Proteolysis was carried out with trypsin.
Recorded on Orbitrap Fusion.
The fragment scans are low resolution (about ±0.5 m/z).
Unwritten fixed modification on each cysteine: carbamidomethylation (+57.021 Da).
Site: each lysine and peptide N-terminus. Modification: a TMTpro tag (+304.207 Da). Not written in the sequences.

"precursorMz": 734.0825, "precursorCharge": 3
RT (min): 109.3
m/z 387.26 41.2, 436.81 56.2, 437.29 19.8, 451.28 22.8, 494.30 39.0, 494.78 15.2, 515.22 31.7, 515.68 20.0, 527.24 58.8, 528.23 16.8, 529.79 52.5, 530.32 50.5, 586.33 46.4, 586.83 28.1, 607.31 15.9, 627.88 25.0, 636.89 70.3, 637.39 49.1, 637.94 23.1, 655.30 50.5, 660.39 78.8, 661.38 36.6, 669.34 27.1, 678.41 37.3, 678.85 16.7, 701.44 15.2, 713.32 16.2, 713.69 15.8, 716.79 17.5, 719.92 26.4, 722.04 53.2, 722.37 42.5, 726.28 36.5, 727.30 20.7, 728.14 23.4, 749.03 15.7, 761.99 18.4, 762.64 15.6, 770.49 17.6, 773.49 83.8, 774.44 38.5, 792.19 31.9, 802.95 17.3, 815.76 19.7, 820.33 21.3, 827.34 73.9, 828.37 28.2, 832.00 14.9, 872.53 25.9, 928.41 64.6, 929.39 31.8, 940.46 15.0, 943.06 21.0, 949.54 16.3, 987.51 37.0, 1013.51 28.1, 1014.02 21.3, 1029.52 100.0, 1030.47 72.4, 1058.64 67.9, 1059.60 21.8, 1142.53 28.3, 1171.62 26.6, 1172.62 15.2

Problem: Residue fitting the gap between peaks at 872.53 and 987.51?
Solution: Observed 114.98, residue mass 115.03, matched to aspartate (D).

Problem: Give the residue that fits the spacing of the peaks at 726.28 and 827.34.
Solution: The gap equals 101.06 and corresponds to threonine (T), which has a residue mass of 101.05.

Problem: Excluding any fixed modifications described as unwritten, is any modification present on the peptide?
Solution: Negative.

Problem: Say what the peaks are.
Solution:
527.24 y4
655.30 y5
726.28 y6
827.34 y7
928.41 y8
1029.52 y9
515.22 y9^2+
1142.53 y10
607.31 y11^2+
660.39 b3
872.53 b5
987.51 b6
1058.64 b7
1171.62 b8
586.33 b8^2+
636.89 b9^2+
949.54 b15^2+
1013.51 b16^2+
761.99 y14-H2O^2+
627.88 b9-H2O^2+
678.41 b10-H2O^2+
940.46 b15-H2O^2+
773.49 b4 or b12^2+
728.14 prec-H2O^3+
528.23 y4 M+1
661.38 b3 M+1
727.30 y6 M+1
828.37 y7 M+1
929.39 y8 M+1
1030.47 y9 M+1
1059.60 b7 M+1
1172.62 b8 M+1

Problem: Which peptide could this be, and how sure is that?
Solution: IIEIVDAITTTAQSHQR, 0.99

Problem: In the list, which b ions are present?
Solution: b3, b5, b6, b7, b8, b9, b15 and b16.

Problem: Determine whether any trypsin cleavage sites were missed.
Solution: No missed sites.

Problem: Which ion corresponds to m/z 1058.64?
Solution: Peak m/z 1058.64 -> b7: the first 7 residues (IIEIVDA), charge 1+.